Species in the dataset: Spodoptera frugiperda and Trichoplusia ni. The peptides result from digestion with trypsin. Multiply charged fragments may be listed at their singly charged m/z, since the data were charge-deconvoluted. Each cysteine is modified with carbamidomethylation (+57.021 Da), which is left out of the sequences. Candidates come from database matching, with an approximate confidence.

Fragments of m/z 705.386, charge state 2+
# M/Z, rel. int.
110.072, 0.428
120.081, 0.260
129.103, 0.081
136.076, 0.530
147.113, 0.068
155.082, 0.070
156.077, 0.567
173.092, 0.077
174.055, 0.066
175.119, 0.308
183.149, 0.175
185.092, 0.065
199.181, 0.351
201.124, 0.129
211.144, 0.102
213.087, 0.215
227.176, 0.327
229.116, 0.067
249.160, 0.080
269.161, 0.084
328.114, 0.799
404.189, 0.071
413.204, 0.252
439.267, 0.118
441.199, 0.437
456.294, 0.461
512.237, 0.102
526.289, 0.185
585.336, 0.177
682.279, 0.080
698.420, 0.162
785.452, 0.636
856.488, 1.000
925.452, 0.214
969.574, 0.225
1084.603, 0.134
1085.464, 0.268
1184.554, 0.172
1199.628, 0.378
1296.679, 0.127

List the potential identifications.
LPDDIASIEPLAR [99%]

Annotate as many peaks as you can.
856.488 is y8+, 328.114 is PDD internal, 785.452 is y7+, 456.294 is y4+, 441.199 is b4+, 1199.628 is y11+, 175.119 is y1+, 413.204 is a4+, 969.574 is y9+, 213.087 is PD internal, 585.336 is y5+, 183.149 is a2+, 698.420 is y6+, 1084.603 is y10+, 201.124 is SI internal, 1296.679 is y12+, 439.267 is y4-NH3+, 512.237 is PDDIA internal, 211.144 is b2+, 229.116 is DI internal, 185.092 is PD-CO internal

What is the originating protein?
Maternal protein tudor isoform X1 (LOC118272723, A0A9R0D980, Spodoptera frugiperda), residues 2095 to 2107; it is shared, with other genes numbering 1.

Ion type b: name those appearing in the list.
b2 and b4.

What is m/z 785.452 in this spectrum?
m/z 785.452, ion y7+, the last 7 residues (SIEPLAR), charge 1+.

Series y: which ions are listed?
y1, y4, y5, y6, y7, y8, y9, y10, y11 and y12.